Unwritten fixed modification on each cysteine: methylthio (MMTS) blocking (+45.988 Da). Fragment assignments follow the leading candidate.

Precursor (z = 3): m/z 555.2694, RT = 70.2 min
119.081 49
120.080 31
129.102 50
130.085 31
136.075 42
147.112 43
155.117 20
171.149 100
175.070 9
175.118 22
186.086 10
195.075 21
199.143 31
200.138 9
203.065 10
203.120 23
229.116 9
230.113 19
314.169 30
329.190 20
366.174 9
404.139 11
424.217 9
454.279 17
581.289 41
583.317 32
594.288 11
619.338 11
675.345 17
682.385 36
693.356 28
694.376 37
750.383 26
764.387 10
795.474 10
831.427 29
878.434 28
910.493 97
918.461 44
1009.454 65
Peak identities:
y1 +K	147.112
y5	581.289
y6 +I	694.376
y7 +H	831.427
y8 +S	918.461
b2 +TQ	230.113
y1-H2O	129.102
y1-NH3	130.085
int DSSN	404.139
imm. F	120.080
Candidates: {"TQDSSNISHIGTFEK": "probable"}
Molecular formula: C70H110N20O27; Protein: Membrane-anchored lipid-binding protein LAM6 (LAM6, Q08001); Protein positions: 438-452; Organism: Saccharomyces cerevisiae; Stretches of unproven order: T1-Q2, D3-I7, G11-E14

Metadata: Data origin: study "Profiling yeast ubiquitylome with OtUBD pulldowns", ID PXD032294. The sample under study is from Saccharomyces cerevisiae. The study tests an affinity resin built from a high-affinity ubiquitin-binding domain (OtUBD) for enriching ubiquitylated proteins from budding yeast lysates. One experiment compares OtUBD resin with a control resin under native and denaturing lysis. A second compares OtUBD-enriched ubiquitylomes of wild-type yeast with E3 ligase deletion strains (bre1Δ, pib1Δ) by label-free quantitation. The sample: material: whole cell lysate, affinity pulldown eluate; medium: YPD; time: mid-exponential phase. Enzyme used for proteolysis: trypsin. Spectra from Q Exactive.